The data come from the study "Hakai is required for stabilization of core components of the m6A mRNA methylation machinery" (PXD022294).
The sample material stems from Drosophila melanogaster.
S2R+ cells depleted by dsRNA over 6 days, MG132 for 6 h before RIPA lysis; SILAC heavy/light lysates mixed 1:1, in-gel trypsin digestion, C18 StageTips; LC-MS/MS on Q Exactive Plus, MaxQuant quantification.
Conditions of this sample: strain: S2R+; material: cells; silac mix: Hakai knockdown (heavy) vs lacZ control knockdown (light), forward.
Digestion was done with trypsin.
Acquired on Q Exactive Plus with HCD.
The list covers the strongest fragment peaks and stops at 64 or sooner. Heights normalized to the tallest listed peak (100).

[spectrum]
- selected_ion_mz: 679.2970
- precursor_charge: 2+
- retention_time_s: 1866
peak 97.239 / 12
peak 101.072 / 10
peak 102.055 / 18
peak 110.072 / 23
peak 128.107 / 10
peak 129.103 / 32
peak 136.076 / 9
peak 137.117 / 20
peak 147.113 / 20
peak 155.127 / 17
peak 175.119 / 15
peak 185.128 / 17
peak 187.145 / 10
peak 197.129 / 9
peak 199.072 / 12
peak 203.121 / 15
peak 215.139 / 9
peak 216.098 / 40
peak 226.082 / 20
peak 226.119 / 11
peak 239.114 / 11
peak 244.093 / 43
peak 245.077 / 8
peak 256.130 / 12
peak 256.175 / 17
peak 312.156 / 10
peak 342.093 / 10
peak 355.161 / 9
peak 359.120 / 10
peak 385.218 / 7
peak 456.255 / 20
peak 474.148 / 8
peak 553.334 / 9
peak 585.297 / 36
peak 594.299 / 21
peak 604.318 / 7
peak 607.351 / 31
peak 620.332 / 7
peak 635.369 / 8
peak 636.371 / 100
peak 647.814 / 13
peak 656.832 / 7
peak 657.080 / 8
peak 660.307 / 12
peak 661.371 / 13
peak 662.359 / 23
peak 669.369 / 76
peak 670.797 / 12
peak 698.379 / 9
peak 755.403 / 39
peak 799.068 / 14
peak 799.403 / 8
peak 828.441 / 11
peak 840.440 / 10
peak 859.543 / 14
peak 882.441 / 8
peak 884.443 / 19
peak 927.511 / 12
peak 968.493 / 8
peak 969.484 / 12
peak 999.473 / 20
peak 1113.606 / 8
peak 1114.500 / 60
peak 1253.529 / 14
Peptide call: NEDDEGIEAETK(+8) (99%)
Molecular formula: C47[13C]6H84N12[15N]2O27; Precursor mass error: +1.6 ppm; Intensity explained: 36%; Bonds covered: 10 of 11; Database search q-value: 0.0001; Observed mass: 1356.579 Da; Residues the ladder does not order: N1-E2
Explained peaks: y10 1114.500 | b2 244.093 | a2 216.098 | y7 755.403 | y5 585.297 | y4 456.255 | y9 999.473 | b2-H2O 226.082 | y1-H2O 137.117 | y8 884.443 | Imm-E 102.055 | y1 155.127 | y2 256.175 | b3 359.120 | b3-NH3 342.093 | y6 698.379 | b4 474.148 | y3 385.218